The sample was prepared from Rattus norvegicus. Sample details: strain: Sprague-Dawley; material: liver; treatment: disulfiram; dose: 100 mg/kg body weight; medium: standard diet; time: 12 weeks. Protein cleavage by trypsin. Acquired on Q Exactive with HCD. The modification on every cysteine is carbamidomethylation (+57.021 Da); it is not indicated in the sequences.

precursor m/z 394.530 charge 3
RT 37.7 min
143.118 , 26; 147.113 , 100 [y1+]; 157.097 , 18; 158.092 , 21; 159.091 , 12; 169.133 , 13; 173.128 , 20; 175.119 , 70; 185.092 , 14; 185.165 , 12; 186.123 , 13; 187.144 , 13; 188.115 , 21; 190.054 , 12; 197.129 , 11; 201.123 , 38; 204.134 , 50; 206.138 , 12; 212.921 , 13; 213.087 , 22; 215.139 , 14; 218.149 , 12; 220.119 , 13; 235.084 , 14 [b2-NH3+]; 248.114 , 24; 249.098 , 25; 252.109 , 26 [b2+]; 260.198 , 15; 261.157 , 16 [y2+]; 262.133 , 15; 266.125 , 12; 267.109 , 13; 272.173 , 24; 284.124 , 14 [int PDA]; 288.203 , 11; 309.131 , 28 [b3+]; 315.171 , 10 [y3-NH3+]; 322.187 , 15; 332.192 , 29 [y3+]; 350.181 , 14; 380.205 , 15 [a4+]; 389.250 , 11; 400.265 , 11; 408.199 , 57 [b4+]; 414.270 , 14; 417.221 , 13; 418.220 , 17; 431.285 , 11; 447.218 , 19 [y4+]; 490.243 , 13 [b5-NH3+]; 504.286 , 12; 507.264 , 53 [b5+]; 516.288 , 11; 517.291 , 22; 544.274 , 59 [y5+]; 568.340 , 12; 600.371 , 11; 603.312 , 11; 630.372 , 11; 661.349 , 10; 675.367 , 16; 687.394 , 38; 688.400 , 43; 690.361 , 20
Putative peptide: NHGVVMPDANK - 0.99
Chemical formula: C49H80N16O16S | Calculated mass: 1180.5659 Da | Bonds covered: 9 of 10 | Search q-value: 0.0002 | Species: Rattus norvegicus | Observed mass: 1180.568 Da | Order taken from the database: N1-H2